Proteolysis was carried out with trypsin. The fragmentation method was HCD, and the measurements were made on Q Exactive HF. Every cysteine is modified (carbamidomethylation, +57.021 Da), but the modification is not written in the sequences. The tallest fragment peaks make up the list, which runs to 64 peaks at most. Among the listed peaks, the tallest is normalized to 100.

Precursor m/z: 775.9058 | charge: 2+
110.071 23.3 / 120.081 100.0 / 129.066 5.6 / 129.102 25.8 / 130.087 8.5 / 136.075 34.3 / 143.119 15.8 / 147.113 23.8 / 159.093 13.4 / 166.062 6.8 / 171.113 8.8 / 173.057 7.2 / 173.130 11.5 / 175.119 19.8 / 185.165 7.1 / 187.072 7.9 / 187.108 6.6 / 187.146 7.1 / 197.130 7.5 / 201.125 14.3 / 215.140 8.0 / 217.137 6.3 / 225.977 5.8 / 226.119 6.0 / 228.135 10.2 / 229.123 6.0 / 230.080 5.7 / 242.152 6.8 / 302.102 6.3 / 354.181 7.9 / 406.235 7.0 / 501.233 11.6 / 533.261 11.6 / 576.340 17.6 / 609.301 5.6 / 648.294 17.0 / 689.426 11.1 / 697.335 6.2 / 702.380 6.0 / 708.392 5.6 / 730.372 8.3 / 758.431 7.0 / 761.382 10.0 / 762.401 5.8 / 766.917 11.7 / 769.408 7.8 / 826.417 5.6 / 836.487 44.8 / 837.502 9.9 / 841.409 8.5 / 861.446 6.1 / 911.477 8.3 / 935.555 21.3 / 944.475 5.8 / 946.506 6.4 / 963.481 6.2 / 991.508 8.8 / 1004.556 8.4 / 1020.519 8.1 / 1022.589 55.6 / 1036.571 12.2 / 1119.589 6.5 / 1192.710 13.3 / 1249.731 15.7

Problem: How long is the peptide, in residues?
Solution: Residues: 16.

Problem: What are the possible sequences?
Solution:
1) N(+0.98)GEGGLSVFLGLTGTK: 95%

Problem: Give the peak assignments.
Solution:
y1	147.113
y4	406.235
y6	576.340
y7	689.426
y8	836.487
y9	935.555
y10	1022.589
y12	1192.710
y13	1249.731
b2	173.057
b3	302.102
y1-NH3	130.087
b8-H2O	697.335
parent-H2O++	766.917
int. GL-CO	143.119
int. GL	171.113
int. LS-CO	173.130
int. GE	187.072
int. SV	187.108
int. LT-CO	187.146
int. LT-H2O	197.130
int. LS	201.125
int. LT	215.140
int. GGL	228.135
immonium F	120.081

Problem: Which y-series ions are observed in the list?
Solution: y1, y4, y6, y7, y8, y9, y10, y12 and y13.

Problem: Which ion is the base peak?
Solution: You are looking at immonium F at m/z 120.081, which corresponds to the immonium ion of phenylalanine.